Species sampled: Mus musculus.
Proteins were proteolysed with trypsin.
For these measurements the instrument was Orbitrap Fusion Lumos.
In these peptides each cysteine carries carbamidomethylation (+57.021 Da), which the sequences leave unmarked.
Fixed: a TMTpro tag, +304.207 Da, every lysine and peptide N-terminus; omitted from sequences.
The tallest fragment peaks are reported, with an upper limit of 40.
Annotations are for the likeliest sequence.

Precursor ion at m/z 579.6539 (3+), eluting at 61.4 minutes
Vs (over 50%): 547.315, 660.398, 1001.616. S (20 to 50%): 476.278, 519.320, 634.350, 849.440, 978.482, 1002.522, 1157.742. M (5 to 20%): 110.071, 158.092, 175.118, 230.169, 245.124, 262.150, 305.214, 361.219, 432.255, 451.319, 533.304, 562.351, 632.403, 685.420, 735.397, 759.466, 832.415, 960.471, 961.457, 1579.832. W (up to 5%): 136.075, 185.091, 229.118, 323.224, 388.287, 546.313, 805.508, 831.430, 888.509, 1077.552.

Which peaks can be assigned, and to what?
ion	m/z
y1+	175.118
y2+	262.150
y4+	432.255
y5+	533.304
y6+	634.350
y7+	735.397
y8+	849.440
y9+	978.482
y10+	1077.552
b3+	476.278
b4+	547.315
b5+	660.398
b6+	759.466
b7+	888.509
y1-NH3+	158.092
y2-NH3+	245.124
y8-H2O+	831.430
y8-NH3+	832.415
y9-H2O+	960.471
y9-NH3+	961.457
a4+	519.320
a5+	632.403
internal VE	229.118
intact tag	305.214

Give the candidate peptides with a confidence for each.
- GGGALVENTTTGLSR (99%)

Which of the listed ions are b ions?
b3, b4, b5, b6 and b7.